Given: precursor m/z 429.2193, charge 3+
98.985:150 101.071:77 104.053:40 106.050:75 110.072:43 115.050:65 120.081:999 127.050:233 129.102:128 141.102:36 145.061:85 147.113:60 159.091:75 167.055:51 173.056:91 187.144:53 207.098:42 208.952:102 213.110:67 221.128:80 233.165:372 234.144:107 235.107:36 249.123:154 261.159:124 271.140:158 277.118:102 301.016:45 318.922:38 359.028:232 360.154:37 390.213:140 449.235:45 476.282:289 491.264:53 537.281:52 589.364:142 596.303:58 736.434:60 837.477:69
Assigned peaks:
147.11  y1
234.14  y2
476.28  y3
589.36  y4
736.43  y5
837.48  y6
173.06  b2
129.10  y1-H2O
145.06  a2
120.08  immonium F
Rank 1: GDFETFIK[GG]SK 0.99
Elemental formula: C58H88N14O19; Intensity explained: 42%; Bond coverage: 7 of 9; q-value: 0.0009; Source protein: ATP-binding cassette sub-family F member 3 (Abcf3, Q8K268); Species: Mus musculus; Measured neutral mass: 1284.636 Da

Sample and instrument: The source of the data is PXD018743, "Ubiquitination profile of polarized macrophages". The material is from Mus musculus. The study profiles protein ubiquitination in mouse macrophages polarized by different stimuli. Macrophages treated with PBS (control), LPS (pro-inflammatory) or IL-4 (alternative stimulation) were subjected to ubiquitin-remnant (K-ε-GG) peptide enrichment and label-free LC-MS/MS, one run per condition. Digestion protease: trypsin. The spectra come from Q Exactive, and fragmentation was by HCD.